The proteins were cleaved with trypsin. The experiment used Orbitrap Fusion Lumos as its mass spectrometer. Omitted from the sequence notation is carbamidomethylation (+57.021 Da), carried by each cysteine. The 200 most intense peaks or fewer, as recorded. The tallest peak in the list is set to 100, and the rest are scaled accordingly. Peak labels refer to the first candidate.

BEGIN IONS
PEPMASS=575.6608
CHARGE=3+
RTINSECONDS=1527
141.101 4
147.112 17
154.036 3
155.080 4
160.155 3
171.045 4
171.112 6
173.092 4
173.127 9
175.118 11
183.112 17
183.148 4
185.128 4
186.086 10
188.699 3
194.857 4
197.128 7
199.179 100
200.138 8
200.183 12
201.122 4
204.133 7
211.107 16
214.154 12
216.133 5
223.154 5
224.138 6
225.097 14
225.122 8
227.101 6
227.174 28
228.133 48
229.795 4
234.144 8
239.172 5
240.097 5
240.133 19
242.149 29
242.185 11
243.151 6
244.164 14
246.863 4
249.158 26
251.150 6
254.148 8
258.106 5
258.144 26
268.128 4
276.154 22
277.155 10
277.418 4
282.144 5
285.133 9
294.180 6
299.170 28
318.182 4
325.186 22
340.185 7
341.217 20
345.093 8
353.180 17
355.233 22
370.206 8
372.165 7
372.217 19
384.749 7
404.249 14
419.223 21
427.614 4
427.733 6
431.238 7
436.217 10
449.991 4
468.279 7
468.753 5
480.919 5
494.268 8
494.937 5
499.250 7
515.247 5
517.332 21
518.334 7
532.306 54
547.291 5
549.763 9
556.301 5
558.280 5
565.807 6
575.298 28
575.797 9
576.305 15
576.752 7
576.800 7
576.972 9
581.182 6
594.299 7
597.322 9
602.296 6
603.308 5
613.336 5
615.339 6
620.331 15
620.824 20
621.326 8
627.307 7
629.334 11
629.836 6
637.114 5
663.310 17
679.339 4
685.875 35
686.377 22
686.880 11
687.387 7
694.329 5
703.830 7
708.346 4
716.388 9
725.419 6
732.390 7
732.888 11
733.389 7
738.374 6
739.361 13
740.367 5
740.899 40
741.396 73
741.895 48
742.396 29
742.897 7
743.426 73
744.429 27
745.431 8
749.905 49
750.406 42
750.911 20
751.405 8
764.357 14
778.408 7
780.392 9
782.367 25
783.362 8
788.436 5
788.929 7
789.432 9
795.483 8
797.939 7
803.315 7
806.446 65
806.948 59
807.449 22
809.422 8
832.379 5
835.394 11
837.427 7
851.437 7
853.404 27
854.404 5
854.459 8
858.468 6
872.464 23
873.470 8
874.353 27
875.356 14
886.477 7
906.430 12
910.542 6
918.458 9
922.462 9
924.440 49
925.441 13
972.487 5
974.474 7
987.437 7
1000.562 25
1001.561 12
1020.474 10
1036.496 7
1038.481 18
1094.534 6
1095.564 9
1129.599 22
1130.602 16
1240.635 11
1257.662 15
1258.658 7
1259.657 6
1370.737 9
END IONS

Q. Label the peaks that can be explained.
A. 147.112 y1, 199.179 a2, 200.183 a2 isotope, 214.154 int LQ-CO, 227.101 int EP, 227.174 b2, 240.097 int QE-H2O, 242.149 int LQ, 242.185 int LK, 243.151 int LQ isotope, 258.106 int QE, 258.144 y2-H2O, 276.154 y2, 277.155 y2 isotope, 340.185 int PEL, 355.233 b3, 370.206 int QLQ, 372.217 y6 2+, 404.249 y3, 427.733 y7-H2O 2+, 468.279 int PELK, 499.250 int QLQE, 517.332 y4, 518.334 y4 isotope, 556.301 y9-H2O 2+, 597.322 int PELKE, 620.331 y10-H2O 2+, 620.824 y10-NH3 2+, 621.326 y10-NH3 2+ isotope, 629.334 y10 2+, 629.836 y10 2+ isotope, 685.875 y11 2+, 686.377 y11 2+ isotope, 686.880 y11 2+ 2nd isotope, 687.387 y11 2+ 3rd isotope, 725.419 b6, 740.899 y12-H2O 2+, 741.396 y12-NH3 2+, 741.895 y12-NH3 2+ isotope, 742.396 y12-NH3 2+ 2nd isotope, 742.897 y12-NH3 2+ 3rd isotope, 743.426 y6, 744.429 y6 isotope, 745.431 y6 2nd isotope, 749.905 y12 2+, 750.406 y12 2+ isotope, 750.911 y12 2+ 2nd isotope, 797.939 y13-NH3 2+, 806.446 y13 2+, 806.948 y13 2+ isotope, 807.449 y13 2+ 2nd isotope, 854.459 y7-H2O, 872.464 y7, 873.470 y7 isotope, 1000.562 y8, 1001.561 y8 isotope, 1129.599 y9, 1130.602 y9 isotope, 1240.635 y10-NH3, 1257.662 y10, 1258.658 y10 isotope, 1259.657 y10 2nd isotope, 1370.737 y11

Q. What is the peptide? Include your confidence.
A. ILQLQEKEPELKEK, 0.99

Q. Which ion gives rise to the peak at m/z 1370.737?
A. The peak at m/z 1370.737 is assigned to y11, which represents the last 11 residues (LQEKEPELKEK), charge 1+.

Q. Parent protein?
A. FAD dependent oxidoreductase (Fjoh_4885, A5FA78), residues 428 to 441.